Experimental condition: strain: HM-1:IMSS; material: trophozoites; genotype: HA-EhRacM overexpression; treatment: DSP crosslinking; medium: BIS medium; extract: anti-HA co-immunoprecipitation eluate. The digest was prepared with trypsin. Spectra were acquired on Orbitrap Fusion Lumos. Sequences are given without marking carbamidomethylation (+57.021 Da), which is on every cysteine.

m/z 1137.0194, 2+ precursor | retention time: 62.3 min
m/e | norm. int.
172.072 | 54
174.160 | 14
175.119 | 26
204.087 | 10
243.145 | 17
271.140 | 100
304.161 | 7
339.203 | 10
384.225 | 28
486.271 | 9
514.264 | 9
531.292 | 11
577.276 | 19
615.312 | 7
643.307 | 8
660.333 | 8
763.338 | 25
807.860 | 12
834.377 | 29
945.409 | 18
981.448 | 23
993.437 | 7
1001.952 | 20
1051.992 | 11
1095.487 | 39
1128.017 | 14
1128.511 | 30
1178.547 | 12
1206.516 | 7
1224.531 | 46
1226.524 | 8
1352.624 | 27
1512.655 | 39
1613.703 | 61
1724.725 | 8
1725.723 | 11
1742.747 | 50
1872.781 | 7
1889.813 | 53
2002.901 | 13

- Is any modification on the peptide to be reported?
  No modifications to list.

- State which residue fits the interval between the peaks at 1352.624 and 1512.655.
  Measured gap 160.031 versus residue mass 160.031: a match to cysteine (C) with carbamidomethylation.

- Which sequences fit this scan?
  1. GNVLFETCKENFAGECLER: 0.99

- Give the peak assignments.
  {"172.072": "b2", "175.119": "y1", "243.145": "a3", "271.140": "b3", "304.161": "y2", "384.225": "b4", "514.264": "b5-NH3", "531.292": "b5", "577.276": "y4", "643.307": "b6-NH3", "660.333": "b6", "763.338": "y6", "834.377": "y7", "945.409": "y15++", "981.448": "y8", "993.437": "y16-NH3++", "1001.952": "y16++", "1095.487": "y9", "1128.017": "precursor-H2O++", "1128.511": "precursor-NH3++", "1178.547": "b10", "1206.516": "y10-H2O", "1224.531": "y10", "1352.624": "y11", "1512.655": "y12", "1613.703": "y13", "1724.725": "y14-H2O", "1725.723": "y14-NH3", "1742.747": "y14", "1872.781": "y15-NH3", "1889.813": "y15", "2002.901": "y16"}

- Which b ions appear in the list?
  b2, b3, b4, b5, b6 and b10.